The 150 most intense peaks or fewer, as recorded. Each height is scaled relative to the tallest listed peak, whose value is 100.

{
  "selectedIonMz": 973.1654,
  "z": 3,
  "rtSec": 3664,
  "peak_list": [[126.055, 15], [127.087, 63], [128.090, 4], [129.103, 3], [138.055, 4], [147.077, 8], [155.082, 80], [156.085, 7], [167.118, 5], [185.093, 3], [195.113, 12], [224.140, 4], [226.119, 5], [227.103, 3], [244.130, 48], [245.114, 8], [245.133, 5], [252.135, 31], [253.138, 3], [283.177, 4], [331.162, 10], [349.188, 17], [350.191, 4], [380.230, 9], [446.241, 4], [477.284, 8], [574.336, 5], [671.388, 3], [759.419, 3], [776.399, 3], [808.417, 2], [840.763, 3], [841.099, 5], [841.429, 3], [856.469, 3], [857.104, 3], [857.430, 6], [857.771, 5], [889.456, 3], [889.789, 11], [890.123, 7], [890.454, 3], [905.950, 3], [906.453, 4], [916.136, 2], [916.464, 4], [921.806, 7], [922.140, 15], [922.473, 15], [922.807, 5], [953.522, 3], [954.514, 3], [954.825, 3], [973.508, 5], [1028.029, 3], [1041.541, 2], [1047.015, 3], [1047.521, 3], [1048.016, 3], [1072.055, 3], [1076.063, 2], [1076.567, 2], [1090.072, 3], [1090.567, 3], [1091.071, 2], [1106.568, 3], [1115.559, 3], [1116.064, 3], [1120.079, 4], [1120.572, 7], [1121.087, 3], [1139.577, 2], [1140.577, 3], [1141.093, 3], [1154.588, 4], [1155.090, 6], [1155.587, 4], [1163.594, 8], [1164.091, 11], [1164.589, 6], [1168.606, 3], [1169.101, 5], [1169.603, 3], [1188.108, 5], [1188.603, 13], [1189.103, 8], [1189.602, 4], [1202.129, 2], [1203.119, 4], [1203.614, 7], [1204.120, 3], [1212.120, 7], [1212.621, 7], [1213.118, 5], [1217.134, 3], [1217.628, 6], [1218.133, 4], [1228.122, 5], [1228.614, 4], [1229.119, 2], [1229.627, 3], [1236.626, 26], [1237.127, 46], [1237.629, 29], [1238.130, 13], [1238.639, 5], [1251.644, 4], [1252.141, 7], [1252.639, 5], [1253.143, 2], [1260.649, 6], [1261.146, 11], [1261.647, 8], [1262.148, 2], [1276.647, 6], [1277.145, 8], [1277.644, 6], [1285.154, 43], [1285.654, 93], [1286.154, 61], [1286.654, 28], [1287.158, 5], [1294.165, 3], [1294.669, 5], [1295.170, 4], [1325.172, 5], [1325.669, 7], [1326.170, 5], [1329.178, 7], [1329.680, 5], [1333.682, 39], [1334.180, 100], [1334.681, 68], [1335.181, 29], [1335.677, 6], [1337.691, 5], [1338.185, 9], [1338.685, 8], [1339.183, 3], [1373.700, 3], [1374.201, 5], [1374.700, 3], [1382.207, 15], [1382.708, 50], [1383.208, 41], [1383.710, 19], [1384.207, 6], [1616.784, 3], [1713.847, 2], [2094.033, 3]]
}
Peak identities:
147.08	y1
244.13	y2
331.16	y3
1616.78	y16
1713.85	y17
857.43	y17²⁺
905.95	y18²⁺
1047.02	y21²⁺
1139.58	y23²⁺
1188.11	y24²⁺
1236.63	y25²⁺
1285.15	y26²⁺
1333.68	y27²⁺
889.46	y27³⁺
1382.21	y28²⁺
921.81	y28³⁺
155.08	b2
252.14	b3
349.19	b4
446.24	b5
1294.17	b27²⁺
1337.69	b28²⁺
226.12	y2-H2O
227.10	y2-NH3
1228.12	y25-NH3²⁺
1276.65	y26-NH3²⁺
1325.17	y27-NH3²⁺
1373.70	y28-NH3²⁺
1285.65	b27-NH3²⁺
1329.18	b28-NH3²⁺
127.09	a2
224.14	a3
167.12	internal PP-CO
185.09	internal SP
195.11	internal PP
283.18	internal PGK
380.23	internal PPGK
477.28	internal PPPGK
574.34	internal PPPPGK
128.09	a2 13C
156.09	b2 13C
245.13	y2 13C
253.14	b3 13C
350.19	b4 13C
906.45	y18²⁺ 13C
922.14	y28³⁺ 13C
922.47	y28³⁺ 13C2
922.81	y28³⁺ 13C3
1047.52	y21²⁺ 13C
1048.02	y21²⁺ 13C2
1188.60	y24²⁺ 13C
1189.10	y24²⁺ 13C2
1189.60	y24²⁺ 13C3
1228.61	y25-NH3²⁺ 13C
1229.12	y25-NH3²⁺ 13C2
1229.63	y25-NH3²⁺ 13C3
1237.13	y25²⁺ 13C
1237.63	y25²⁺ 13C2
1238.13	y25²⁺ 13C3
1277.15	y26-NH3²⁺ 13C
1277.64	y26-NH3²⁺ 13C2
1286.15	b27-NH3²⁺ 13C
1286.65	b27-NH3²⁺ 13C2
1287.16	b27-NH3²⁺ 13C3
1294.67	b27²⁺ 13C
1295.17	b27²⁺ 13C2
1325.67	y27-NH3²⁺ 13C
1326.17	y27-NH3²⁺ 13C2
1329.68	b28-NH3²⁺ 13C
1334.18	y27²⁺ 13C
1334.68	y27²⁺ 13C2
1335.18	y27²⁺ 13C3
1338.19	b28²⁺ 13C
1338.69	b28²⁺ 13C2
1339.18	b28²⁺ 13C3
1374.20	y28-NH3²⁺ 13C
1374.70	y28-NH3²⁺ 13C2
Top candidate: GPPPPPPGKPQGPPPQGGRPQ(deam)GPPQGQSPQ
Confidence: possible
Other candidates: GPPPPPPGKPQGPPPQGGRPQGPPQ(deam)GQSPQ, unlikely; GPPPPPPGKPQGPPPQGGRPQGPPQGQ(deam)SPQ, unlikely; GPPPPPPGKPQGPPPQ(deam)GGRPQGPPQGQSPQ, unlikely
Protein match: Salivary acidic proline-rich phosphoprotein 1/2 (PRH1, P02810) | Protein's organism: Homo sapiens | Measured neutral mass: 2916.474 Da

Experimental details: Source species: Homo sapiens. Sample details: material: stimulated saliva; extract: LysC and trypsin digest; method: nano-LC C18 reversed phase, Q Exactive HF, top12 DDA HCD. Fragmentation technique: HCD.